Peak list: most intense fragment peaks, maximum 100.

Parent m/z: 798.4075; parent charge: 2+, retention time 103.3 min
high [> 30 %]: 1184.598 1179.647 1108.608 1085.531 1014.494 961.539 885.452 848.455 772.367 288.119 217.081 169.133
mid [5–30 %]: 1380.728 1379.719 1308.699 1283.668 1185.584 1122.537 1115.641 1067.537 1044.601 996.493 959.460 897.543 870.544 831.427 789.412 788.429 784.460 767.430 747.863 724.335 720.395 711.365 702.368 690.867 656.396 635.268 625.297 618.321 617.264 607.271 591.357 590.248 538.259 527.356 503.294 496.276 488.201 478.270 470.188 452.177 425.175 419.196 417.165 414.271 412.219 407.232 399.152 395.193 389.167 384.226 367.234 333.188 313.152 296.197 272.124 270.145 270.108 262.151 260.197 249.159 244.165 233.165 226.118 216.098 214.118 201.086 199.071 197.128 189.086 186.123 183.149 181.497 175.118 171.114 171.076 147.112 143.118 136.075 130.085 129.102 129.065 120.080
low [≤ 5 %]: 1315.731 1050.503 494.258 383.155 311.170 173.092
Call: TNPVVAEIFSLM[Dioxidation]SR
Estimated confidence: strong, 90%
Alternative assignments: none in contention
Modified residues: dioxidation on M12
Elemental formula: C69H114N18O23S
Monoisotopic mass: 1594.8025 Da
Precursor error: -1.3 ppm
Matched intensity: 33%
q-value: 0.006
Protein match: magnesium-protoporphyrin IX monomethyl ester (oxidative) cyclase (KIW84_032779, A0A9D4XUV2)
Organism: Pisum sativum
Precursor neutral mass: 1594.800 Da
Interpreted peaks: y1+ +R at 175.118, y2+ +S at 262.151, y5+ +SLM[Dioxidation] at 625.297, y6+ +F at 772.367, y7+ +I at 885.452, y8+ +E at 1014.494, y9+ +A at 1085.531, y10+ +V at 1184.598, y11+ +V at 1283.668, y12+ +P at 1380.728, y12++ at 690.867, b2+ +TN at 216.098, b3+ +P at 313.152, b4+ +V at 412.219, b7+ +VAE at 711.365, b2-NH3+ at 199.071, b4-NH3+ at 395.193, b5-NH3+ at 494.258, a4+ at 384.226, PVV internal at 296.197, NPV internal at 311.170, PVVA internal at 367.234, PVVAE internal at 496.276, immonium F at 120.080
Probably mixed in: SEAEAFIQEIAM[Oxidation]LK [z=2] - y1+ at 147.112, b2+ at 217.081, y2+ at 260.197, b3+ at 288.119, y3+ at 407.232, b4+ at 417.165, y4+ at 478.270, b5+ at 488.201, y5+ at 591.357, b6+ at 635.268, y6+ at 720.395, y7+ at 848.455, y8+ at 961.539, y9+ at 1108.608, y10+ at 1179.647, y12+ at 1379.719

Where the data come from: Sample organism: Lathyrus oleraceus. Sample conditions: material: chloroplast membrane fraction; extract: sucrose gradient membrane fraction, in-gel tryptic digest. Digested with trypsin. Tandem mass spectra were obtained on Orbitrap Eclipse.